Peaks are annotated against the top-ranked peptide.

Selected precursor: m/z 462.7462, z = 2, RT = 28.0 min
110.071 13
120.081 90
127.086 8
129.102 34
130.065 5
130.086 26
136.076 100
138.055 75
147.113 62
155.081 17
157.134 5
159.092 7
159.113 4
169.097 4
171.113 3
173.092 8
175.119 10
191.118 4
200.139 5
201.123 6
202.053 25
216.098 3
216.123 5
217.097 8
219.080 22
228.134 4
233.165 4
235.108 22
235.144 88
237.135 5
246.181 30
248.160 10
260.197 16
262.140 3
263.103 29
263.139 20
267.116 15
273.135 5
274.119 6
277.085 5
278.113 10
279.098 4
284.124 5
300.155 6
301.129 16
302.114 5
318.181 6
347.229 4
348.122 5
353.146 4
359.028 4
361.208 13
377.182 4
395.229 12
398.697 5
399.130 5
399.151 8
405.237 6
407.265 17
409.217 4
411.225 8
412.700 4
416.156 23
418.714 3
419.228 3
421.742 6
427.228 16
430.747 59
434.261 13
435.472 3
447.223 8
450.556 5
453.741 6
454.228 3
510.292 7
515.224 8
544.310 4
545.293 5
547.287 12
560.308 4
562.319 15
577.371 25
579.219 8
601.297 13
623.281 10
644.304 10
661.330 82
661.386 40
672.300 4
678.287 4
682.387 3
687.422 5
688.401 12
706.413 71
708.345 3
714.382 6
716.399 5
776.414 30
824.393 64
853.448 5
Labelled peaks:
F immonium	120.08
y1-H2O	129.10
y1-NH3	130.09
y1	147.11
b2-CH4SO	155.08
b2	219.08
y2	260.20
b3-CH4SO	284.12
int(EGI)	300.16
int(GIF)	318.18
b3	348.12
y7-CH4SO^2	395.23
y3	407.27
y7-NH3^2	418.71
y7^2	427.23
precursor-CH4SO^2	430.75
int(EGIF)	447.22
precursor-H2O^2	453.74
precursor-NH3^2	454.23
y5	577.37
b6-CH4SO	601.30
y6-H2O	688.40
y6	706.41
b7-CH4SO	714.38
y7	853.45
Sequences that fit: {"AM(ox)EGIFIK": 0.85, "something unlisted": 0.15}
Mods: oxidation on M2 | Monoisotopic mass: 923.4786 Da | Precursor error: -0.9 ppm | Matched intensity: 35% | Bonds covered: 6 of 7 | Residues the ladder does not order: G4-I5

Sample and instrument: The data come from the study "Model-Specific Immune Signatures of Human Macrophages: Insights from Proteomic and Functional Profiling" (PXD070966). The biological material was derived from Homo sapiens. The sample: material: PBMC-derived macrophages; treatment: IFN-gamma; dose: 10 ng/mL; time: 48 h; medium: RPMI-1640 with 5% human serum and M-CSF. The protein sample was treated with trypsin for digestion. Peptides were fragmented with HCD and the spectra were recorded on Orbitrap Exploris 480.